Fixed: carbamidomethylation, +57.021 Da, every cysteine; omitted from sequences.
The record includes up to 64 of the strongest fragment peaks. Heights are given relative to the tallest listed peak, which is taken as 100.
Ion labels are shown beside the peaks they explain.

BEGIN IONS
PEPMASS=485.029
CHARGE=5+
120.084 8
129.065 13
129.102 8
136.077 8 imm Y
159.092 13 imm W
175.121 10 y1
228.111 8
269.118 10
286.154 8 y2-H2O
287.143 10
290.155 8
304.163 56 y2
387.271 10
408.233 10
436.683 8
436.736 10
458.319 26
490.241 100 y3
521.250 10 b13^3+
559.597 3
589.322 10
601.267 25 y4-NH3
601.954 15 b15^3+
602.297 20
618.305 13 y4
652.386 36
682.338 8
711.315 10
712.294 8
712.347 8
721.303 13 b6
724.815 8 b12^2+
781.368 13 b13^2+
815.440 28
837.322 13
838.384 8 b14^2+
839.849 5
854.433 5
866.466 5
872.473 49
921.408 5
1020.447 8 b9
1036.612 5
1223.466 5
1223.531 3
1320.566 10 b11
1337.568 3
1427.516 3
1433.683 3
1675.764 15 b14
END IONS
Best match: KPGCYDNGKHYQINQQWER
Match confidence: 99%
Competing matches: none in contention
Mods: only the fixed ones; Formula: C105H153N33O32S; Calculated monoisotopic mass: 2420.1080 Da; Explained intensity: 48%; Backbone bonds with an ion: 10 of 18; Neutral mass: 2420.109 Da; Stretches of unproven order: K1-D6, N7-K9, H10-Y11

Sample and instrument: Species of origin: Sus scrofa domesticus. Sperm pellets extracted in urea/thiourea/CHAPS buffer, cleaned by 1D SDS-PAGE, in-gel trypsin digestion; nanoLC C18 180 min gradient on TripleTOF 5600, data-dependent acquisition for the spectral library and SWATH for quantification. Recorded for this sample: material: spermatozoa. Digestion enzyme: trypsin. Measurements were performed with TripleTOF 5600 as the instrument.